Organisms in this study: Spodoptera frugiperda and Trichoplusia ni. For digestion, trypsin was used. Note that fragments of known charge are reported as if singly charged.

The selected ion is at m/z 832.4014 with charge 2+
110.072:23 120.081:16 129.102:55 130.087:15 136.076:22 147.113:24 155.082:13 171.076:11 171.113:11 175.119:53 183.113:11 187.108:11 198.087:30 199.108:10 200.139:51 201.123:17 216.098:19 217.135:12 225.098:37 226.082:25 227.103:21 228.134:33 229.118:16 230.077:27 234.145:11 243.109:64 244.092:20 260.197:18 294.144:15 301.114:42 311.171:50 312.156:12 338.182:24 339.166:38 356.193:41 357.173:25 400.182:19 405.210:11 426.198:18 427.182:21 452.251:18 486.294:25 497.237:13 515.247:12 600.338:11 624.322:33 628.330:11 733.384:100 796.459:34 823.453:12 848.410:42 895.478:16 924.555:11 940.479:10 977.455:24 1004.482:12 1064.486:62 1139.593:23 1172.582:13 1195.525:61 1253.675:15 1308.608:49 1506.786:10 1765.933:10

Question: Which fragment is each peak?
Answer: 733.38 [y(6)], 243.11 [b(2)], 1064.49 [y(9)], 1195.53 [y(10)], 175.12 [y(1)], 200.14 [internal NI-28], 1308.61 [y(11)], 848.41 [y(7)], 356.19 [b(3)], 339.17 [b(3)-17], 225.10 [b(2)-18], 228.13 [internal NI], 198.09 [internal SQ-18], 226.08 [b(2)-17], 338.18 [b(3)-18], 977.46 [y(8)], 216.10 [internal SQ], 452.25 [b(4)-17], 405.21 [y(3)]

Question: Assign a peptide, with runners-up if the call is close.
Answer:
* QNILMSEN(deam)SQLTER, 99%

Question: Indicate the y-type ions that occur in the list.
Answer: y1, y3, y6, y7, y8, y9, y10 and y11.

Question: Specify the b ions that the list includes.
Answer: b2 and b3.

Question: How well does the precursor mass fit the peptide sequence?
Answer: Computed m/z 832.4014, giving 0.0 ppm error.

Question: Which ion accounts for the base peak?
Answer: m/z 733.384 is due to y(6), that is, the last 6 residues (SQLTER), charge 1+.